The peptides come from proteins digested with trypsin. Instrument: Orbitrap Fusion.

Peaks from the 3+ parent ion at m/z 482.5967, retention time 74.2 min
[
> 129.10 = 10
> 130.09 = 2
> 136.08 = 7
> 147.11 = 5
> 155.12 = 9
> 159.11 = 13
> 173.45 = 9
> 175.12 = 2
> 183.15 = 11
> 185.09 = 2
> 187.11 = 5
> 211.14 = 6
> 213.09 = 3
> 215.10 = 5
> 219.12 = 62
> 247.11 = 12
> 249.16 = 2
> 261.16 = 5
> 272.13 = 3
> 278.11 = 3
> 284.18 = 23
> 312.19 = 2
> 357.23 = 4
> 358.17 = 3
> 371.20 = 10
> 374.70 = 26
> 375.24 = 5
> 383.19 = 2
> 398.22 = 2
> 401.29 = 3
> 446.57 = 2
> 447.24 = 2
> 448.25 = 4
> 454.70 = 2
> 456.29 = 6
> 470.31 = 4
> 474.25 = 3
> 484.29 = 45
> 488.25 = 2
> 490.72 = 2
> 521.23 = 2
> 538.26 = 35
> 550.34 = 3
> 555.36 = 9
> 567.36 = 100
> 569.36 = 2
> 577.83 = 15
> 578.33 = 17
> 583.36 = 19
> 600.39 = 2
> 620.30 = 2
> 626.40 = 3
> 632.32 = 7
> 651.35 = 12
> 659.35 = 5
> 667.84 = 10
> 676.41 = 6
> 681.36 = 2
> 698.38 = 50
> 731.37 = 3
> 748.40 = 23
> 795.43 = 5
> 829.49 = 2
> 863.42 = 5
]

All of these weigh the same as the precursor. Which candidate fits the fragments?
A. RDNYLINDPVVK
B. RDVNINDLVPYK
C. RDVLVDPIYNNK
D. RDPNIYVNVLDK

Option C. Matches among the b and y ions: 2 for A, 3 for B, 14 for C and 2 for D.

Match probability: 0.99
Fragment matches:
129.10 y1-H2O
130.09 y1-NH3
136.08 Imm-Y
147.11 y1
261.16 y2
272.13 b2
358.17 y3-NH3
371.20 b3
374.70 y6 2+
398.22 b7 2+
456.29 a4
484.29 b4
488.25 PIYN internal
521.23 y4-NH3
538.26 y4
555.36 a5
583.36 b5
651.35 y5
681.36 b6-NH3
698.38 b6
731.37 y6-NH3
748.40 y6
795.43 b7
863.42 y7